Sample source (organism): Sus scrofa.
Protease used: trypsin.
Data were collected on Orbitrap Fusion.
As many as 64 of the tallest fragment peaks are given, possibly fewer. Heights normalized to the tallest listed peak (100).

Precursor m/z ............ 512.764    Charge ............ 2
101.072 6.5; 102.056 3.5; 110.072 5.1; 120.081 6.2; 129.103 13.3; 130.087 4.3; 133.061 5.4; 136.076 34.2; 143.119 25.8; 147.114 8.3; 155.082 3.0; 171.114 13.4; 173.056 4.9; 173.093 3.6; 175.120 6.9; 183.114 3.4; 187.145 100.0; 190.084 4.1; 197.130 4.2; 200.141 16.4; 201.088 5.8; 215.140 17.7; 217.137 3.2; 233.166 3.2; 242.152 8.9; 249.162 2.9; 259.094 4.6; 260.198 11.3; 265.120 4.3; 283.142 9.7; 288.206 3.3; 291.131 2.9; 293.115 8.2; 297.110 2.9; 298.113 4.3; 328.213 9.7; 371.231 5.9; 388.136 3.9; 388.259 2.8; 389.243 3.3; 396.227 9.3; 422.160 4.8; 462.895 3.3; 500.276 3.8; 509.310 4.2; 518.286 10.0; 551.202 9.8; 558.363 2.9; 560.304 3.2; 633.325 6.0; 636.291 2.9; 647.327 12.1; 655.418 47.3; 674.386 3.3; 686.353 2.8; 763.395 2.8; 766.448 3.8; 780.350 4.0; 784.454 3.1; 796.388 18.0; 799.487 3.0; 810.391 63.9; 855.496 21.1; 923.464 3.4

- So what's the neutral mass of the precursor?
  It comes to 1023.513 Da, via (m/z − 1.00728) × 2.

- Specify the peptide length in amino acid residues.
  The peptide is 8 residues long.

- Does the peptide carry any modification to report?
  Negative.

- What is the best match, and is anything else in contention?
  TLYEEELK
How sure: almost certain, 99%

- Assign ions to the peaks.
  m/z 102.056: immonium E
m/z 129.103: y_1-H2O
m/z 130.087: y_1-NH3
m/z 136.076: immonium Y
m/z 147.114: y_1
m/z 187.145: a_2
m/z 197.130: b_2-H2O
m/z 215.140: b_2
m/z 259.094: int(EE)
m/z 260.198: y_2
m/z 265.120: int(YE-CO)
m/z 293.115: int(YE)
m/z 371.231: y_3-H2O
m/z 388.136: int(EEE)
m/z 389.243: y_3
m/z 422.160: int(YEE)
m/z 500.276: y_4-H2O
m/z 518.286: y_4
m/z 551.202: int(YEEE)
m/z 636.291: b_5
m/z 647.327: y_5
m/z 810.391: y_6

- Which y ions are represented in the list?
  y1, y2, y3, y4, y5 and y6.

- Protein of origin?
  Keratin, type II cytoskeletal 7 (A0A8D0WWS4), residues 230 to 237; number of other genes with the same peptide: 6.